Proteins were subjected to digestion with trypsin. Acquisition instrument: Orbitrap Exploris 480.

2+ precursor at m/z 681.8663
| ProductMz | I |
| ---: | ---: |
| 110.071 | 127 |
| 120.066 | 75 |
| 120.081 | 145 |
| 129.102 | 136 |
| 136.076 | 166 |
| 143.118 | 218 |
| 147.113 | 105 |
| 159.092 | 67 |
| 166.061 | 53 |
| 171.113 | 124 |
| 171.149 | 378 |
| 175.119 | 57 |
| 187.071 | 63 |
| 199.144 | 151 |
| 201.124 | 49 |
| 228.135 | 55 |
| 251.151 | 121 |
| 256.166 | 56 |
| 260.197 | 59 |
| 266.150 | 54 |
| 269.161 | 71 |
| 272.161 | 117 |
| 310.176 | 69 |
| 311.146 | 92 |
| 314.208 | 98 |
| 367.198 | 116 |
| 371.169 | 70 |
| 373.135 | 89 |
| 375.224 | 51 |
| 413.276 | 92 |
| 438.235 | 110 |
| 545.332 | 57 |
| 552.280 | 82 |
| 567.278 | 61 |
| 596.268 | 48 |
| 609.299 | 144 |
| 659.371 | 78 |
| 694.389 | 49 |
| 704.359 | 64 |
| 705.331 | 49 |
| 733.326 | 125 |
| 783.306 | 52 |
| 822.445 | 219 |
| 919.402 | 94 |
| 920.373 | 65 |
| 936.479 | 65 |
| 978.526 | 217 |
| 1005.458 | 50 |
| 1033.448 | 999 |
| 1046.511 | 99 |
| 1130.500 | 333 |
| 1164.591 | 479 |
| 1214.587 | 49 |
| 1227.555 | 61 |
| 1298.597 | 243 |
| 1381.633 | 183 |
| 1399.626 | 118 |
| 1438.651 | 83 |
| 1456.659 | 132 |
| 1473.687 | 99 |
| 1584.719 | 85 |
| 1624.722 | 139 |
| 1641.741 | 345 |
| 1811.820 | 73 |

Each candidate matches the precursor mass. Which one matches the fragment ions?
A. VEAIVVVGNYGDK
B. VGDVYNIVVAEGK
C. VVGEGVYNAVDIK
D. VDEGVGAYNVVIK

Answer: C, VVGEGVYNAVDIK. Matched ions (b and y): 2 for A, 1 for B, 10 for C and 2 for D.

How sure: near certain, 99%
Marked peaks: y1 (147.113), y2 (260.197), y3 (375.224), y5 (545.332), y6 (659.371), y9 (978.526), y11 (1164.591), b2 (199.144), b3 (256.166), b7 (704.359), y1-H2O (129.102), b4-H2O (367.198), a2 (171.149), Y immonium (136.076)